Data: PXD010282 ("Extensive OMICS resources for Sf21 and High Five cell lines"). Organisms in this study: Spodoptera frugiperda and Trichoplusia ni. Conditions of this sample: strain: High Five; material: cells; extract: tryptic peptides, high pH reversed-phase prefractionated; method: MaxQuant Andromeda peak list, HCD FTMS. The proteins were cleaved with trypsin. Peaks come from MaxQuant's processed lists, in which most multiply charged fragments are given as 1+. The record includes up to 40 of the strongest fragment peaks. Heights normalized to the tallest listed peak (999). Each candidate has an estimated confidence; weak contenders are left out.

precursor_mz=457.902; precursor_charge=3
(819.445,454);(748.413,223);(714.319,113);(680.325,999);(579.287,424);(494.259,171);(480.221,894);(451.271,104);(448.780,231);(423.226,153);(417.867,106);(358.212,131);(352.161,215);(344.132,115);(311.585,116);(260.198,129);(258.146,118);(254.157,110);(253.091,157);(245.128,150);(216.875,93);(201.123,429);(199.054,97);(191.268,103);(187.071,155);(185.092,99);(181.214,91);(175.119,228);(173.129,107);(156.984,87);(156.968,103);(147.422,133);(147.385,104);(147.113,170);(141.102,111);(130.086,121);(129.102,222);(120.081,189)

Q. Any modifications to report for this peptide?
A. None to report.

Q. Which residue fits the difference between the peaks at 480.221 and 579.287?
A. Between the peaks lies a gap of 99.066, matching valine (V), for which the residue mass is 99.068.

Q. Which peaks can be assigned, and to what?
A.
147.11: y(1)
423.23: y(3)
494.26: y(4)
680.33: y(6)
253.09: b(2)
352.16: b(3)
480.22: b(4)
579.29: b(5)
129.10: y(1)-H2O
130.09: y(1)-NH3
258.15: y(2)-H2O
187.07: int. GE
120.08: imm(F)

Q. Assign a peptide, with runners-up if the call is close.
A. DHVQVLGEAFEK, 99%

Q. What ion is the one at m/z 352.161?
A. The ion b(3) accounts for m/z 352.161: the first 3 residues (DHV), charge 1+.

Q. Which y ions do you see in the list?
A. y1, y3, y4 and y6.

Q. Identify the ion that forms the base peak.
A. m/z 680.325 represents y(6), namely the last 6 residues (GEAFEK), charge 1+.

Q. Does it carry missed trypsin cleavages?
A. Missed sites: 0.